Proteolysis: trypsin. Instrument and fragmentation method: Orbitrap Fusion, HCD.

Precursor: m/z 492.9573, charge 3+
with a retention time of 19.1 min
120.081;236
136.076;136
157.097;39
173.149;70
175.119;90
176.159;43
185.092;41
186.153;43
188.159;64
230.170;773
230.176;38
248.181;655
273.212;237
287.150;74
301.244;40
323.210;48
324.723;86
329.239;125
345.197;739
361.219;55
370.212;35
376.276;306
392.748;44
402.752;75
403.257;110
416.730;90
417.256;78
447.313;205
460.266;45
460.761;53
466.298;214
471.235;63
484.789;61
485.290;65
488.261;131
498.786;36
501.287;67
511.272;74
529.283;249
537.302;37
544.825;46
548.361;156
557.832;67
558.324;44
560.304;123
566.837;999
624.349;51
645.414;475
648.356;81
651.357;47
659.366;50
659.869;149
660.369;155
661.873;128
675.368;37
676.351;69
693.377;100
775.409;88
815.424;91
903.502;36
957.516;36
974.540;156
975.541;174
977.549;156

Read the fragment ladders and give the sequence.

The precursor ion at m/z 492.9573 carries charge 3+, so its neutral mass is 1475.850 Da.

Reading the y ions from the C-terminus, with water plus a proton (19.018) as the start:
y1 376.276: +357.258 = K(+229.16)
y2 447.313: +71.037 = A
y3 548.361: +101.048 = T
y4 645.414: +97.053 = P
Remainder from the last y ion to MH+: 831.44 = a gap (residues unknown)

Here is the b series, read from the N-terminus and starting from a proton (1.007):
b1 345.197: +344.190 = D with the terminal +229.16
b3 529.283: +184.086 = tentatively P + S, order unknown
b4 676.351: +147.068 = F

Given the precursor mass, the b ion at 676.351 and the y ion at 645.414 break bonds that are 156.10 apart: R

Reading, N- to C-terminus: (+229.16)-D(184.086 Da)FRPTAK(+229.16) (unresolved stretches are given as masses).

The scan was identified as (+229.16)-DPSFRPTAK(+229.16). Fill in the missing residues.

Gap 184.086 -> PS (184.085)
The whole peptide comes to 1475.850 Da, against 1475.850 measured.

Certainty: 0.99
Matched peaks:
F immonium	120.081
int. PS-CO	157.097
int. PS	185.092
cleaved tag	230.170
y4++	323.210
b1	345.197
y1	376.276
y5-NH3++	392.748
b5++	416.730
y2	447.313
int. PSFR	488.261
a3	501.287
b3-H2O	511.272
b3	529.283
y3	548.361
y8-H2O++	557.832
y8-NH3++	558.324
y8++	566.837
y4	645.414
a4	648.356
b4	676.351
b5-NH3	815.424